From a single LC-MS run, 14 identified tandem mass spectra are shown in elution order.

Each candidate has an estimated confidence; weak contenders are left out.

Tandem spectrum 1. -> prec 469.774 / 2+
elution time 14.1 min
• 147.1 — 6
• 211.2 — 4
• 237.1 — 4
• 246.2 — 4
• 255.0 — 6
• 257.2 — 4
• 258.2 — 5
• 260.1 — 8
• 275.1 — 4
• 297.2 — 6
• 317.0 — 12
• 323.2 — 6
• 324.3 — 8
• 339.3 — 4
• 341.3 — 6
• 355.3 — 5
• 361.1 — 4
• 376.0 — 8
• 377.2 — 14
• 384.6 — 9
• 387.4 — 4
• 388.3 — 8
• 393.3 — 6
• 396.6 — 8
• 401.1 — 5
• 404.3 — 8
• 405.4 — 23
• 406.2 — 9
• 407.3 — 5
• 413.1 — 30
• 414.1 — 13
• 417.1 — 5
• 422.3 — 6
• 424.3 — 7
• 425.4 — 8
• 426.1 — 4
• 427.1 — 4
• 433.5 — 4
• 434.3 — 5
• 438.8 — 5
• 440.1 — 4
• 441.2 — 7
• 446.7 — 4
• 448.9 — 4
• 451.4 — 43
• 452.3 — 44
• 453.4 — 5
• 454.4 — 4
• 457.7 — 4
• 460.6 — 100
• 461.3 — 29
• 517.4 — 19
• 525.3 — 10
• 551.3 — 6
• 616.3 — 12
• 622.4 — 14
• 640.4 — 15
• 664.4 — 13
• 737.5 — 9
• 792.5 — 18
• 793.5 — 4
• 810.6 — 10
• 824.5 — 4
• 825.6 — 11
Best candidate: IGKDHIQK
Chance of being right: 99%
Could also be: -
Monoisotopic mass: 937.5345 Da | Bond coverage: 6 of 7 | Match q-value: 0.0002 | Observed mass: 937.533 Da
Fragment matches:
147.1: y1
275.1: y2
388.3: y3
525.3: y4
640.4: y5
825.6: y7
551.3: b5
664.4: b6
792.5: b7
257.2: y2-H2O
258.2: y2-NH3
622.4: y5-H2O
460.6: precursor-H2O 2+
793.5: b7 isotope

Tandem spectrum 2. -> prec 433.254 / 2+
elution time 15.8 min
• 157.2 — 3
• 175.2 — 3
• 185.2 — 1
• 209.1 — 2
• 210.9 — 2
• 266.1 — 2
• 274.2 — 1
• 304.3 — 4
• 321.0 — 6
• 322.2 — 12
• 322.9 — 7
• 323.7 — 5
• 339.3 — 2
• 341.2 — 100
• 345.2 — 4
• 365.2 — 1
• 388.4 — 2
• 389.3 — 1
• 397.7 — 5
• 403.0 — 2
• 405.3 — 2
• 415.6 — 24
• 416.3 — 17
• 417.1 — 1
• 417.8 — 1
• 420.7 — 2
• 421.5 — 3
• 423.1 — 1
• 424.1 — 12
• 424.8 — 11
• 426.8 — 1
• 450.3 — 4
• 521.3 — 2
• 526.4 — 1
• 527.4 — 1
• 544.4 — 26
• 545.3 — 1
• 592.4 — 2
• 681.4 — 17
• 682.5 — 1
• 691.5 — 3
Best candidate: AIHQAAVR
Chance of being right: 99%
Could also be: -
Monoisotopic mass: 864.4930 Da | Bond coverage: 6 of 7 | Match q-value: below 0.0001 | Observed mass: 864.493 Da
Fragment matches:
175.2: y1
345.2: y3
416.3: y4
544.4: y5
681.4: y6
341.2: y6 2+
322.2: b3
450.3: b4
521.3: b5
592.4: b6
691.5: b7
304.3: b3-H2O
424.1: precursor-H2O 2+
545.3: y5 isotope
682.5: y6 isotope

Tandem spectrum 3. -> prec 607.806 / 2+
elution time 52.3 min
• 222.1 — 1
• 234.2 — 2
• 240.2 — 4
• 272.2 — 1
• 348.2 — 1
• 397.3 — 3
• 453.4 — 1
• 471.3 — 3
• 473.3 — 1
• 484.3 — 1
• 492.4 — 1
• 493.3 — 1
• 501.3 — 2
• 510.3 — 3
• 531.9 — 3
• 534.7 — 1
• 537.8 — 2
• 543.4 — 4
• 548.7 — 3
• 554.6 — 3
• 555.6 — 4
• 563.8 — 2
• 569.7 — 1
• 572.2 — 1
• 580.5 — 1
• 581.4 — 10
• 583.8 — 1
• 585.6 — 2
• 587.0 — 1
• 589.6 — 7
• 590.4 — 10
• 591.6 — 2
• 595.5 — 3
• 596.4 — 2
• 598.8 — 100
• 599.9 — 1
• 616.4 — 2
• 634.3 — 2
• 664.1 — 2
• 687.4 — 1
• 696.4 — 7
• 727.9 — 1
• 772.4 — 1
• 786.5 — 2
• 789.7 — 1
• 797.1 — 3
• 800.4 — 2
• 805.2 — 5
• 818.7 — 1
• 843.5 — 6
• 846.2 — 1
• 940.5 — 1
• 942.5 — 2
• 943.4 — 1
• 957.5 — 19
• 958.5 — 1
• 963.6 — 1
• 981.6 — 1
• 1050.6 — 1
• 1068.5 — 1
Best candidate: EKNFDALYSK
Chance of being right: 99%
Could also be: -
Monoisotopic mass: 1213.5979 Da | Bond coverage: 7 of 9 | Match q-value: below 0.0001 | Observed mass: 1213.597 Da
Fragment matches:
397.3: y3
510.3: y4
581.4: y5
696.4: y6
843.5: y7
957.5: y8
543.4: y9 2+
634.3: b5
240.2: b2-H2O
501.3: b4-H2O
616.4: b5-H2O
800.4: b7-H2O
598.8: precursor-H2O 2+
958.5: y8 isotope

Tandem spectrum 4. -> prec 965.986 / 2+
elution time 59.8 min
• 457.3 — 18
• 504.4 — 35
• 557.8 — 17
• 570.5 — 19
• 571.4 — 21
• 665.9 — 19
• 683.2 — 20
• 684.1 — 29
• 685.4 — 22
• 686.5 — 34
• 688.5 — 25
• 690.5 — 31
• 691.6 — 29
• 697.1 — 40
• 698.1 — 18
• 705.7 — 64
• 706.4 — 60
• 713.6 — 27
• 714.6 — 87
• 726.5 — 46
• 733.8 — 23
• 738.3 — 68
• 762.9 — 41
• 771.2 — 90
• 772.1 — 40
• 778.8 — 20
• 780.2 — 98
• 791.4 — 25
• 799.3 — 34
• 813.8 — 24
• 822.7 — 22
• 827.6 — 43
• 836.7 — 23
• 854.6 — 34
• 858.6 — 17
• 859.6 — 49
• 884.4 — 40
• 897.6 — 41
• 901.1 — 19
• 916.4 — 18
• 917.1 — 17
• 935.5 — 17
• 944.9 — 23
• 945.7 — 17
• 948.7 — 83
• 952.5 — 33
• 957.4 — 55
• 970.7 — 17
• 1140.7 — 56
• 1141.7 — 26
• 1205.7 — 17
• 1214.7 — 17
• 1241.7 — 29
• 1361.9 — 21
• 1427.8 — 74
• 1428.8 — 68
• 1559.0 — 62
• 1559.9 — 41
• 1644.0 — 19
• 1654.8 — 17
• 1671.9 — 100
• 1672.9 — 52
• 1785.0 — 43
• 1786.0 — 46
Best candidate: VNNEIRQDGNTGEMILK
Chance of being right: 99%
Could also be: -
Monoisotopic mass: 1929.9578 Da | Bond coverage: 11 of 16 | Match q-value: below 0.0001 | Observed mass: 1929.957 Da
Fragment matches:
504.4: y4
690.5: y6
1205.7: y11
1361.9: y12
738.3: y13 2+
859.6: y15 2+
457.3: b4
570.5: b5
726.5: b6
854.6: b7
1140.7: b10
1241.7: b11
1427.8: b13
714.6: b13 2+
1559.0: b14
780.2: b14 2+
1671.9: b15
1785.0: b16
1654.8: b15-NH3
836.7: b15 2+ or b7-H2O
957.4: precursor-H2O 2+
1141.7: b10 isotope
1428.8: b13 isotope
1559.9: b14 isotope
1672.9: b15 isotope
1786.0: b16 isotope

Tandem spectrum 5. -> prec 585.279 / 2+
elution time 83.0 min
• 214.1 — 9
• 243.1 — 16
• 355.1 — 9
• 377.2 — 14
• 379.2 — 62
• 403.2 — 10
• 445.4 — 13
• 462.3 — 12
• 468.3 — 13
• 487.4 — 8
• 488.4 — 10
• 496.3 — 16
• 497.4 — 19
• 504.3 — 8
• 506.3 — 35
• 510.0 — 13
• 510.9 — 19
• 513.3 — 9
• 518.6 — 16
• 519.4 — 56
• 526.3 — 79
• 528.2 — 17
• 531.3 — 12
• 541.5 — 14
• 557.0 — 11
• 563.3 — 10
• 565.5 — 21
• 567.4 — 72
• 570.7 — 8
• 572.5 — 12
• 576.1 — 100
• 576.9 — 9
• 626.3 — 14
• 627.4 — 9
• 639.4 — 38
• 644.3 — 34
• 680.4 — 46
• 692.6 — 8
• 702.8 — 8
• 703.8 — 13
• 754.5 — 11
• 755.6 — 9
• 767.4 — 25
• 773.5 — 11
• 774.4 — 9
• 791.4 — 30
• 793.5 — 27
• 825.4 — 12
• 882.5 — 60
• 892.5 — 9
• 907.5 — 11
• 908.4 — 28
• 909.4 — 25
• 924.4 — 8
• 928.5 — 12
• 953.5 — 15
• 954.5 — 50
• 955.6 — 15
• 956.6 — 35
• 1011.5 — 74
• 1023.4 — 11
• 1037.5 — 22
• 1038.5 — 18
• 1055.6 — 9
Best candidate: SAEDQLFTMK
Chance of being right: 99%
Could also be: -
Monoisotopic mass: 1168.5434 Da | Bond coverage: 8 of 9 | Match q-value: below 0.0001 | Observed mass: 1168.543 Da
Fragment matches:
379.2: y3
526.3: y4
639.4: y5
767.4: y6
882.5: y7
1011.5: y8
506.3: y8 2+
403.2: b4
531.3: b5
644.3: b6
791.4: b7
892.5: b8
1023.4: b9
626.3: b6-H2O
773.5: b7-H2O
576.1: precursor-H2O 2+

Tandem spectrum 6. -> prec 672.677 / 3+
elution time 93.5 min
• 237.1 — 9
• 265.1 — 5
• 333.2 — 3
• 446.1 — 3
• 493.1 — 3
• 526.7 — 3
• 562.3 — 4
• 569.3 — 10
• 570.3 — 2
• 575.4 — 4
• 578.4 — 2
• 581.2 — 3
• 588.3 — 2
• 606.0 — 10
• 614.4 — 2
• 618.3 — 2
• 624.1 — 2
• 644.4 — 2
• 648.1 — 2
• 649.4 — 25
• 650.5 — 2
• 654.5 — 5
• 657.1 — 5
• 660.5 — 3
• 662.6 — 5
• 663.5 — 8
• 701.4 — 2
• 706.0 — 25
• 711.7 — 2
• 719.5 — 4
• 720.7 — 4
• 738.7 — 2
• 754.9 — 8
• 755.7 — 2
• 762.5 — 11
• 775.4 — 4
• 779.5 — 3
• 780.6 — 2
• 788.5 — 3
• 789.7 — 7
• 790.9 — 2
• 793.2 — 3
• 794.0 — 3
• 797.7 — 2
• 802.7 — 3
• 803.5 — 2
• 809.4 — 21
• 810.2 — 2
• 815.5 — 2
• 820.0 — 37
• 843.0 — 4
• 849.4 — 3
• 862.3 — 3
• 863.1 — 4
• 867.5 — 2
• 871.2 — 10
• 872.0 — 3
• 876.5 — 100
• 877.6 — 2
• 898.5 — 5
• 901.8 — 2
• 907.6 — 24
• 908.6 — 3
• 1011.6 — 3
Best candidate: TYIDLLSSASSQNVGHAPR
Chance of being right: 90%
Could also be: -
Monoisotopic mass: 2015.0072 Da | Bond coverage: 7 of 18 | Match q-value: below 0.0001 | Observed mass: 2015.009 Da
Fragment matches:
562.3: y11 2+
606.0: y12 2+
649.4: y13 2+
706.0: y14 2+
762.5: y15 2+
820.0: y16 2+
876.5: y17 2+
265.1: b2
493.1: b4
719.5: b6
588.3: b5-H2O
701.4: b6-H2O
237.1: a2

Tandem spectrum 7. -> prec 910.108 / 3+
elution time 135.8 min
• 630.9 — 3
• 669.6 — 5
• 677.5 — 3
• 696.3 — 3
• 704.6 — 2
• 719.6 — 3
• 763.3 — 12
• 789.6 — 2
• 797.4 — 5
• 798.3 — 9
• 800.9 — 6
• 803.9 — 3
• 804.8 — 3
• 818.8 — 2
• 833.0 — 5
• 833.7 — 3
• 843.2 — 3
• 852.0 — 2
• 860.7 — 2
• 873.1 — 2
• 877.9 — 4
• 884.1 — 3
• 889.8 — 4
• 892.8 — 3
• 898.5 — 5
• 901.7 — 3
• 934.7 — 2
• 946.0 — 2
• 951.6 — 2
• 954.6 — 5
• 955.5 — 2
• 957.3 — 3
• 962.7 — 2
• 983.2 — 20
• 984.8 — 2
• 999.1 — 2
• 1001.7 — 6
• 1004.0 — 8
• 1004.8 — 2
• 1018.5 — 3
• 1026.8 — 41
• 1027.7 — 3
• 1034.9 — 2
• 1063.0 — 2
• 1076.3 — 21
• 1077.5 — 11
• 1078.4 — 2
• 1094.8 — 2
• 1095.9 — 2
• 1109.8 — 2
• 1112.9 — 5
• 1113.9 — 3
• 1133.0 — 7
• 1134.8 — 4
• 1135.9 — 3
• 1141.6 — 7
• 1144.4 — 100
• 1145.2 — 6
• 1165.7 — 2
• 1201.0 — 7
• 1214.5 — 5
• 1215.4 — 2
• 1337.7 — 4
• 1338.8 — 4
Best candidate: WDYLVSPNPYSTSIFQNAFHVSR
Chance of being right: 90%
Could also be: -
Monoisotopic mass: 2727.3082 Da | Bond coverage: 3 of 22 | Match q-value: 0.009 | Observed mass: 2727.302 Da
Fragment matches:
983.2: y17 2+
1026.8: y18 2+
1076.3: y19 2+

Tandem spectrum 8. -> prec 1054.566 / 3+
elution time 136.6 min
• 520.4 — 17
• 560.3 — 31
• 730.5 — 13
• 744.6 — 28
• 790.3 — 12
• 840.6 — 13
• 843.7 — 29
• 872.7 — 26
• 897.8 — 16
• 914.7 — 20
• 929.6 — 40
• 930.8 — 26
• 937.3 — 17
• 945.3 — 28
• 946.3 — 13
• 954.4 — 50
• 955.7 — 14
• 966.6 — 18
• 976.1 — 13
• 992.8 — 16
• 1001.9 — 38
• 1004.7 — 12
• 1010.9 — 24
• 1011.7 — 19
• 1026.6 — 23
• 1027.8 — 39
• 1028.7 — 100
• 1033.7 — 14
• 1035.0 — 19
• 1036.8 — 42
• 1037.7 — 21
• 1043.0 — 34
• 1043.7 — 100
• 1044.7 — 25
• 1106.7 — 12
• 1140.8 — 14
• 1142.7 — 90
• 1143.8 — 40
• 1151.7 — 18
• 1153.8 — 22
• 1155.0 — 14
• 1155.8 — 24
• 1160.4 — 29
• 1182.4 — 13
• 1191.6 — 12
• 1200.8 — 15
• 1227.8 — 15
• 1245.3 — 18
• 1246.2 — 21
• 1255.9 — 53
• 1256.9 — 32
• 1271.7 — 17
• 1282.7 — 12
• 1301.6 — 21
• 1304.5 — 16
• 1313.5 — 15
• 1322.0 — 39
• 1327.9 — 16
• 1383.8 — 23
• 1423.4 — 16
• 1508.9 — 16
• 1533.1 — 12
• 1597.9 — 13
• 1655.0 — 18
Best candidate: KYDIPIIAQLTASNTNYLVNGQAINEGLK
Chance of being right: 99%
Could also be: -
Monoisotopic mass: 3160.6768 Da | Bond coverage: 15 of 28 | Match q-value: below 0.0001 | Observed mass: 3160.676 Da
Fragment matches:
560.3: y5
744.6: y7
929.6: y9
1043.7: y10
1142.7: y11
1255.9: y12
1533.1: y14
1160.4: y22 2+
1322.0: y25 2+
520.4: b4
730.5: b6
843.7: b7
914.7: b8
1155.8: b10
1327.9: b12
954.4: b17 2+
1010.9: b18 2+
1245.3: b23 2+
1423.4: b26 2+
1200.8: b22-H2O 2+
872.7: y8 or b16 2+
945.3: b17-H2O 2+ or y18-NH3 2+
930.8: y9 isotope
1044.7: y10 isotope
1143.8: y11 isotope

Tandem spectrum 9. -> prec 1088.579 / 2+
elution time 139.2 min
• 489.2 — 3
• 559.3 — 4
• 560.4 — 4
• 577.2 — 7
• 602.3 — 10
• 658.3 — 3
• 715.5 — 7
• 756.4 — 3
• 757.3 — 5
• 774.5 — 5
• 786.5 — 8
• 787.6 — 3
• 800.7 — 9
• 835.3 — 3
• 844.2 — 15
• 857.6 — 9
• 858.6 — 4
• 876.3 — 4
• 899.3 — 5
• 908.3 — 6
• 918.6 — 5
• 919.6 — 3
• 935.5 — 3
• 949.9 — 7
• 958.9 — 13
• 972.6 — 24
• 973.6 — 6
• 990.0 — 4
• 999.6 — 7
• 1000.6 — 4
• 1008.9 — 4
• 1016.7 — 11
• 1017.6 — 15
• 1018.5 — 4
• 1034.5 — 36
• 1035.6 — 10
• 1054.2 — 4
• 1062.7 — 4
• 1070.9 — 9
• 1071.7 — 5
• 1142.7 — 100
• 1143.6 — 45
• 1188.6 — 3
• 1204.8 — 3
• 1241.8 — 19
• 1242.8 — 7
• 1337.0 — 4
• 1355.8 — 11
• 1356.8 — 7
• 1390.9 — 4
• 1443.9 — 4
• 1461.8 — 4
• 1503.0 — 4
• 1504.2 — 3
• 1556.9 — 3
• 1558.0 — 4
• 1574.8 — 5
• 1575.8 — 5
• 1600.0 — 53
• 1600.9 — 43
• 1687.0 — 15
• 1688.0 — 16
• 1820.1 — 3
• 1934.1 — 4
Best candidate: FITQSPFNVGIDAAILMNPK
Chance of being right: 99%
Could also be: -
Monoisotopic mass: 2175.1398 Da | Bond coverage: 14 of 19 | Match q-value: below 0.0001 | Observed mass: 2175.143 Da
Fragment matches:
489.2: y4
602.3: y5
715.5: y6
786.5: y7
857.6: y8
972.6: y9
1142.7: y11
1241.8: y12
1355.8: y13
1503.0: y14
1600.0: y15
800.7: y15 2+
1687.0: y16
844.2: y16 2+
908.3: y17 2+
958.9: y18 2+
935.5: b8
1034.5: b9
1204.8: b11
1390.9: b13
1461.8: b14
1574.8: b15
1688.0: b16
559.3: b5-H2O
918.6: b8-NH3
1016.7: b9-H2O
1017.6: b9-NH3
1443.9: b14-H2O
1556.9: b15-H2O
1558.0: b15-NH3
787.6: y7 isotope
858.6: y8 isotope
919.6: b8-NH3 isotope
973.6: y9 isotope
1018.5: b9-NH3 isotope
1035.6: b9 isotope
1143.6: y11 isotope
1242.8: y12 isotope
1356.8: y13 isotope
1575.8: b15 isotope
1600.9: y15 isotope

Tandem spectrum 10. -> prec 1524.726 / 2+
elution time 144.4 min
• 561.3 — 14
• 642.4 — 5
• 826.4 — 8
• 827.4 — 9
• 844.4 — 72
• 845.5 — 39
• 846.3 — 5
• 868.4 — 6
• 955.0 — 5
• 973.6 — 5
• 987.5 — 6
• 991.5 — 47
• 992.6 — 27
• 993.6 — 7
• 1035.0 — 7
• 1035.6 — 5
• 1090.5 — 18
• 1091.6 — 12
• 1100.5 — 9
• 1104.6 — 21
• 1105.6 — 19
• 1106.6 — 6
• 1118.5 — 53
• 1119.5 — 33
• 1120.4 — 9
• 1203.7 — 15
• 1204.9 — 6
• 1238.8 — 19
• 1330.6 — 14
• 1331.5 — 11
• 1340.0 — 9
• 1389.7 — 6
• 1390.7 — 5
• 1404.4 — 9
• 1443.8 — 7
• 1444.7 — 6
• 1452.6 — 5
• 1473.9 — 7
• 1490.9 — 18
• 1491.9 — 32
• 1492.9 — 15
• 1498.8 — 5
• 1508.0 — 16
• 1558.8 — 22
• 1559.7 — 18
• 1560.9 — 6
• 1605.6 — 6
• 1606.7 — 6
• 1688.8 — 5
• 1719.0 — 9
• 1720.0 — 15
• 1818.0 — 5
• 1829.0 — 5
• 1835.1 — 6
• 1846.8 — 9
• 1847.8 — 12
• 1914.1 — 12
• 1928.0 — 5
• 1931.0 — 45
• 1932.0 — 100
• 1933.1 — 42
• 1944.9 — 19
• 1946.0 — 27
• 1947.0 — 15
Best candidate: IEESDMYLHPDLDTWVIFPWTAGQGK
Chance of being right: 90%
Could also be: -
Monoisotopic mass: 3047.4375 Da | Bond coverage: 12 of 25 | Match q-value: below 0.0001 | Observed mass: 3047.437 Da
Fragment matches:
561.3: y6
844.4: y8
991.5: y9
1104.6: y10
1203.7: y11
1389.7: y12
1490.9: y13
1719.0: y15
1931.0: y17
1035.0: y18 2+
868.4: b7
1118.5: b9
1330.6: b11
1443.8: b12
1558.8: b13
1944.9: b16
826.4: y8-H2O
827.4: y8-NH3
973.6: y9-H2O
1473.9: y13-NH3
1914.1: y17-NH3
1100.5: b9-H2O
1928.0: b16-NH3
1090.5: a9
845.5: y8 isotope
992.6: y9 isotope
1119.5: b9 isotope
1204.9: y11 isotope
1331.5: b11 isotope
1390.7: y12 isotope
1444.7: b12 isotope
1559.7: b13 isotope
1946.0: b16 isotope

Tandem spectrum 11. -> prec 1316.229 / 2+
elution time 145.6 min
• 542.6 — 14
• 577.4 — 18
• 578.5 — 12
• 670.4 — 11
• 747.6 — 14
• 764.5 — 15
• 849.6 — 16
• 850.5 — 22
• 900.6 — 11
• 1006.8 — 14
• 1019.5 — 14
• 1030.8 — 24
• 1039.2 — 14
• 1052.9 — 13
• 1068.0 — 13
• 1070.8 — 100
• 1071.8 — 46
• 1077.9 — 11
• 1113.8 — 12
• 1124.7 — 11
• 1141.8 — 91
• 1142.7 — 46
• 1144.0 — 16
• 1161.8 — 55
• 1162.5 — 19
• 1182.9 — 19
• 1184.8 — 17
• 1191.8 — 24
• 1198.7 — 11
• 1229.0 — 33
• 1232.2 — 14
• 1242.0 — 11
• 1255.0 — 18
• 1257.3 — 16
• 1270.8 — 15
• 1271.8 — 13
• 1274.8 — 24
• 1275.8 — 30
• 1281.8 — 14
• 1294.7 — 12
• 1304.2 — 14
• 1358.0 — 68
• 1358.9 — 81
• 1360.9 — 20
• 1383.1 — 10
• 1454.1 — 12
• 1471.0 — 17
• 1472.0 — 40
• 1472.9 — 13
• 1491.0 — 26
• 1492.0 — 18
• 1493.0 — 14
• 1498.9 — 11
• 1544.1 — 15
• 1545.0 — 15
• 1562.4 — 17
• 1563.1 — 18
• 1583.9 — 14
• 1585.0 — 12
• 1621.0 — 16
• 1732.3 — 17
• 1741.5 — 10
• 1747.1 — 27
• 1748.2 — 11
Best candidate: ILTEVELSYLISEAPIIAVTGTNGK
Chance of being right: 90%
Could also be: -
Monoisotopic mass: 2630.4418 Da | Bond coverage: 9 of 24 | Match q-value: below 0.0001 | Observed mass: 2630.443 Da
Fragment matches:
577.4: y6
747.6: y8
1070.8: y11
1141.8: y12
1270.8: y13
1358.0: y14
1471.0: y15
1583.9: y16
1747.1: y17
1161.8: b10
1274.8: b11
1491.0: b13
1124.7: y12-NH3
1071.8: y11 isotope
1142.7: y12 isotope
1271.8: y13 isotope
1492.0: b13 isotope
1585.0: y16 isotope
1748.2: y17 isotope

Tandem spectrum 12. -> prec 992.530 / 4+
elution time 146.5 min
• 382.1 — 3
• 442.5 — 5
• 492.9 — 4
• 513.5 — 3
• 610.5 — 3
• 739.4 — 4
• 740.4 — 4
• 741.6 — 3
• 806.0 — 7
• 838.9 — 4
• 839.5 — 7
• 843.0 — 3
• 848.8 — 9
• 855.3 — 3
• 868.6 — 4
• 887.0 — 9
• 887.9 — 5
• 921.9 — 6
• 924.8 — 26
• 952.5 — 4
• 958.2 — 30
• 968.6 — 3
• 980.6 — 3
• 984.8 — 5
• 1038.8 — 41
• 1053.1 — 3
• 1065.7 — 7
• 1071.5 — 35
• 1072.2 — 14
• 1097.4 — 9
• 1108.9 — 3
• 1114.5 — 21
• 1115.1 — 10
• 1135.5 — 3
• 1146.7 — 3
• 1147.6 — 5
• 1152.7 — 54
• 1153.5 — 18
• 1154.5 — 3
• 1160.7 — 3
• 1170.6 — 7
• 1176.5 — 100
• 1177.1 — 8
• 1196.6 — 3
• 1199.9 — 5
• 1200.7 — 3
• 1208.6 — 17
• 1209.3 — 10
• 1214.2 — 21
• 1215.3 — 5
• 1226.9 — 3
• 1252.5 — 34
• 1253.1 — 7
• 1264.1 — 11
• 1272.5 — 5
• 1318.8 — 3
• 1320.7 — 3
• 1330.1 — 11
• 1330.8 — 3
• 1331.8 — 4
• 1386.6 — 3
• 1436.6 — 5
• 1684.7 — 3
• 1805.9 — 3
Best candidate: GGVDLANEVLEVIDQPNSFKPLYELELPLEQKIEK
Chance of being right: 90%
Could also be: -
Monoisotopic mass: 3966.0878 Da | Bond coverage: 8 of 34 | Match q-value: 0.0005 | Observed mass: 3966.091 Da
Fragment matches:
848.8: y21 3+
1330.1: y22 2+
924.8: y23 3+
1071.5: y27 3+
1114.5: y28 3+
1152.7: y29 3+
1252.5: y32 3+
855.3: b9
1196.6: b12
1209.3: y10-NH3
887.0: y22 3+ or y7
1097.4: y9 or b11
1208.6: y10-H2O or y20 2+

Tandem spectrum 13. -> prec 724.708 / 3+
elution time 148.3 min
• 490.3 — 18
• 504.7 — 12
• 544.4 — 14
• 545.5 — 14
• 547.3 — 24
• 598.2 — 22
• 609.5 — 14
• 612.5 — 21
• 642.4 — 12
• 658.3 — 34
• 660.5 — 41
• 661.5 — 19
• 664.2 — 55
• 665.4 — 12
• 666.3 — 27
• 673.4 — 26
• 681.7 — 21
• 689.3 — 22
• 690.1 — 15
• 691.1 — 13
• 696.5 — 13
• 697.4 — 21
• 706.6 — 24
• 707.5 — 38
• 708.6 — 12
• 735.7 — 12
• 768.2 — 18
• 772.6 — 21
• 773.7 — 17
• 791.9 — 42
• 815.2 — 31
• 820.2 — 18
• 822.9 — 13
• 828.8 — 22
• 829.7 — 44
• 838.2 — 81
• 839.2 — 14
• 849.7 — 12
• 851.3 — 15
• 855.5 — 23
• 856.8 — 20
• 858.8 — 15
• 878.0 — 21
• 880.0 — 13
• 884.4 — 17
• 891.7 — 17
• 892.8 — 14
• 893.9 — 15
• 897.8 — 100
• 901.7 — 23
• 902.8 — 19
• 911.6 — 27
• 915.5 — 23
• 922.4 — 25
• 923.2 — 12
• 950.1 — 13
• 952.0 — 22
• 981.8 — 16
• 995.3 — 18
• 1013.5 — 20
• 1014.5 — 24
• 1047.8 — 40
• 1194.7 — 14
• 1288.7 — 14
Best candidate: [Gln->pyro-Glu]-QAPAFDELSTEVQILETGIK
Chance of being right: 90%
Could also be: -
Monoisotopic mass: 2171.0998 Da | Bond coverage: 8 of 19 | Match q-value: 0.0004 | Observed mass: 2171.102 Da
Fragment matches:
547.3: y5
660.5: y6
901.7: y8
838.2: y15 2+
911.6: y16 2+
855.5: b8
878.0: b16 2+
1013.5: b19 2+
661.5: y6 isotope

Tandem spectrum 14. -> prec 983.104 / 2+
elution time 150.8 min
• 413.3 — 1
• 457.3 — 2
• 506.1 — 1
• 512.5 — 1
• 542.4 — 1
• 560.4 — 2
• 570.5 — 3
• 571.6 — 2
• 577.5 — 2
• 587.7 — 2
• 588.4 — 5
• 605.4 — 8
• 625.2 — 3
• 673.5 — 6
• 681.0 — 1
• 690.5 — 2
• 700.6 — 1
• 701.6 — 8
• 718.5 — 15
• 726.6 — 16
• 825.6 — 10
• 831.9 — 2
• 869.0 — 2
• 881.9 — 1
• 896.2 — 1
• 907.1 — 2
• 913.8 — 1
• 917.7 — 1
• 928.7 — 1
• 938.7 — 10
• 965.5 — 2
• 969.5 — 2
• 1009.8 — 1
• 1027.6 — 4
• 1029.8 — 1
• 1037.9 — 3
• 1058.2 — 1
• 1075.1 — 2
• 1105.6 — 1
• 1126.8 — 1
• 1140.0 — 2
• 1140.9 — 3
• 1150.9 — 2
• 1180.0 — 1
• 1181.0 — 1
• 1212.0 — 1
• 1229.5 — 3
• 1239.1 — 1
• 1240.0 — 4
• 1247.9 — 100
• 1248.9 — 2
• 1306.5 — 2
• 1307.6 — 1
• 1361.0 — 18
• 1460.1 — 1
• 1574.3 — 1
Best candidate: FMINVLPIVLVPLIVER
Chance of being right: 99%
Could also be: -
Monoisotopic mass: 1964.1897 Da | Bond coverage: 6 of 16 | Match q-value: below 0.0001 | Observed mass: 1964.193 Da
Fragment matches:
726.6: y6
825.6: y7
938.7: y8
1037.9: y9
1247.9: y11
1361.0: y12
605.4: b5
718.5: b6
1027.6: b9
1140.9: b10
1240.0: b11
588.4: b5-NH3
701.6: b6-NH3
1248.9: y11 isotope

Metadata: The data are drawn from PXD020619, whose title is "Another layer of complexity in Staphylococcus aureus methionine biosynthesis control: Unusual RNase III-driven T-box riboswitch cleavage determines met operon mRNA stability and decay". organism=Staphylococcus aureus subsp. aureus str. Newman. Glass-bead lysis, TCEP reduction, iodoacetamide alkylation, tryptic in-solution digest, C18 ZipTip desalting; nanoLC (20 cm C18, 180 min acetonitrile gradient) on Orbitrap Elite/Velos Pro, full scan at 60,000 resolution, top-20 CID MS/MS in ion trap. The protein sample was treated with trypsin for digestion. Note that fragmentation was by CID. Fragment m/z values are accurate only to about 0.5.